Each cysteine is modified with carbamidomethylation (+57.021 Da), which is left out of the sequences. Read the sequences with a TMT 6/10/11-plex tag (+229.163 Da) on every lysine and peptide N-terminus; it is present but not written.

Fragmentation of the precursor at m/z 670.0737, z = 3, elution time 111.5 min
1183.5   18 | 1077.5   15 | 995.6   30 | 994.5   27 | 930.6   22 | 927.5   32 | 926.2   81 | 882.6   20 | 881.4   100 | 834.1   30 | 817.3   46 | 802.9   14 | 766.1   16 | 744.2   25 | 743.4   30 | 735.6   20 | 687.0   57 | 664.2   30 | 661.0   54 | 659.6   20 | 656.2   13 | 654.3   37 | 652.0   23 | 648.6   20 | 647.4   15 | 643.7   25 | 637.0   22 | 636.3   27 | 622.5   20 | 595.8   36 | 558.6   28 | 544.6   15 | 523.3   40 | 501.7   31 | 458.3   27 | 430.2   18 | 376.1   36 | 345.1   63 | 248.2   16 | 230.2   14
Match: ISKQEAQELFK
Confidence: 99%
PTMs: only the fixed ones
Formula: C83[13C]12H157N18[15N]3O25
Monoisotopic mass: 2007.1973 Da
Precursor error: +1.0 ppm
Identified fragments: 687.0 b8²⁺ | 817.3 b10²⁺ | 523.3 y2 | 376.1 y1 | 664.2 parent-H2O³⁺ | 743.4 b9²⁺ | 558.6 b6²⁺ | 636.3 y3 | 458.3 b4²⁺ | 622.5 b7²⁺ | 430.2 b2

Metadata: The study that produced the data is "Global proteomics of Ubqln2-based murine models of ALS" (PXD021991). Organisms in this study: Homo sapiens and Mus musculus. Recorded for this sample: material: hippocampus; tmt channels: Ubqln2 knockout and wild type littermates mixed; method: TMT10-plex SPS-MS3, Orbitrap Fusion; fraction: 2. Digestion protease: trypsin. Peptides were fragmented with CID. MS2 resolution: low (0.5 m/z tolerance).